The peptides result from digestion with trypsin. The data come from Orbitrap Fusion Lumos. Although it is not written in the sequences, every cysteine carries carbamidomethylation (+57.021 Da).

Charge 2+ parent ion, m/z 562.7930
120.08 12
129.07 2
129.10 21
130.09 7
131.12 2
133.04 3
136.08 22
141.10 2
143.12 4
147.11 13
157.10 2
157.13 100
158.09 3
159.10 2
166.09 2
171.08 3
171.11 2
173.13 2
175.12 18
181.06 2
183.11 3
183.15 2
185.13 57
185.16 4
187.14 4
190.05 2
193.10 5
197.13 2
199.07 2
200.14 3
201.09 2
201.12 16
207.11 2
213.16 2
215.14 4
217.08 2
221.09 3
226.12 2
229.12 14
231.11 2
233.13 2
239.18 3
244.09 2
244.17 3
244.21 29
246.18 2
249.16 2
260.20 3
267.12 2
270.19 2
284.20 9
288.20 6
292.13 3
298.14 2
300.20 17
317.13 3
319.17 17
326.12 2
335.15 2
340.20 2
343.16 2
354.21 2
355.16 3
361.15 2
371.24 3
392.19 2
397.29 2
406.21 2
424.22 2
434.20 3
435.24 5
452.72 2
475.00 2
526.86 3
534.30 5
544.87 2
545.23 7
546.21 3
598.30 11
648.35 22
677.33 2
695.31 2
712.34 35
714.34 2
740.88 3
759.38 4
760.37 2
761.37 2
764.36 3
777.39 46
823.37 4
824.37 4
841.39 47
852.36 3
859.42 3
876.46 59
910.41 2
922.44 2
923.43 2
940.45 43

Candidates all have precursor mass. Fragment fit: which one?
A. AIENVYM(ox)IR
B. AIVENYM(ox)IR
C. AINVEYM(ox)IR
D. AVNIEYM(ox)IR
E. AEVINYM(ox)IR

Answer: B (AIVENYM(ox)IR). How many b and y ions match? 7 for A, 9 for B, 6 for C, 5 for D and 6 for E.

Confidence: confident, 99%
Fragment annotation: Y immonium at 136.08 | a2 at 157.13 | y1-NH3 at 158.09 | y1 at 175.12 | b2 at 185.13 | int(IV-CO) at 185.16 | int(VE-CO) at 201.12 | int(IV) at 213.16 | int(VE) at 229.12 | int(EN) at 244.09 | y2-H2O at 270.19 | b3 at 284.20 | y2 at 288.20 | int(VEN) at 343.16 | y3-CH4SO at 371.24 | y3 at 435.24 | y4-CH4SO at 534.30 | y4 at 598.30 | y5-CH4SO at 648.35 | y5-NH3 at 695.31 | y5 at 712.34 | y6-CH4SO at 777.39 | y6-H2O at 823.37 | y6-NH3 at 824.37 | y6 at 841.39 | y7-CH4SO at 876.46 | y7-H2O at 922.44 | y7-NH3 at 923.43 | y7 at 940.45